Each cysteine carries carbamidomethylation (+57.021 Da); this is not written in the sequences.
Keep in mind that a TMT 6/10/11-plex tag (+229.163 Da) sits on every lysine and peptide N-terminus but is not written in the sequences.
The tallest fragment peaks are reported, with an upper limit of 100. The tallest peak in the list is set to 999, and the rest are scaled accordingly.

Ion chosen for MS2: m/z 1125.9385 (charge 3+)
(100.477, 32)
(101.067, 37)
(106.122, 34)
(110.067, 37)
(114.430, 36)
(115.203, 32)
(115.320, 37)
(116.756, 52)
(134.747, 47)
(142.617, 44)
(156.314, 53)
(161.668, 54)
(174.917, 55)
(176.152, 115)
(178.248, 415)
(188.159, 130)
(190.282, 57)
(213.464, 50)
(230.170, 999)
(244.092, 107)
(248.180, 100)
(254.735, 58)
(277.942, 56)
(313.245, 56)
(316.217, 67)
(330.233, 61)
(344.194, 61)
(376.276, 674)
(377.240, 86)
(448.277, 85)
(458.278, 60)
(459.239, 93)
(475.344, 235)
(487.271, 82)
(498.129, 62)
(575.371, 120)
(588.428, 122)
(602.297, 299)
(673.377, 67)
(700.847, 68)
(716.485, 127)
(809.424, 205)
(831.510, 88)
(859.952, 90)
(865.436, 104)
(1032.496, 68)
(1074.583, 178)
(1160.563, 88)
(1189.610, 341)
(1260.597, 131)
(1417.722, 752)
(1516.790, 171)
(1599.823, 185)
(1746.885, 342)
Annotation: 230.17 is tag ion, 1417.72 is b8, 376.28 is y1, 1746.89 is b11, 1189.61 is b6, 602.30 is b3, 475.34 is y2, 809.42 is b10²⁺, 1599.82 is b10-H2O, 1074.58 is b5, 1516.79 is b9, 716.49 is y4, 588.43 is y3, 244.09 is internal-NE, 865.44 is b11-NH3²⁺, 831.51 is y5, 487.27 is b2, 700.85 is b8-NH3²⁺, 330.23 is a1
Likeliest peptide: QEDKDDLDVTELTNEDLLDQLVK
Est. probability: 0.99
Other possibilities: none found
Chemical formula: C137[13C]12H246N31[15N]3O53; Monoisotopic mass: 3374.7913 Da; Share of listed intensity explained: 66%; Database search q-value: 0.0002; Order not fixed by the main ion series: Q1-E2, K4-D5, L7-D8, L12-L18

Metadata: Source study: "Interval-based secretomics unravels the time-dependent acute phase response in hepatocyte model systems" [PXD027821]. Organism of origin: Homo sapiens. Sample conditions: material: secretome (cell culture supernatant). Protease: trypsin. Data acquired on Q Exactive.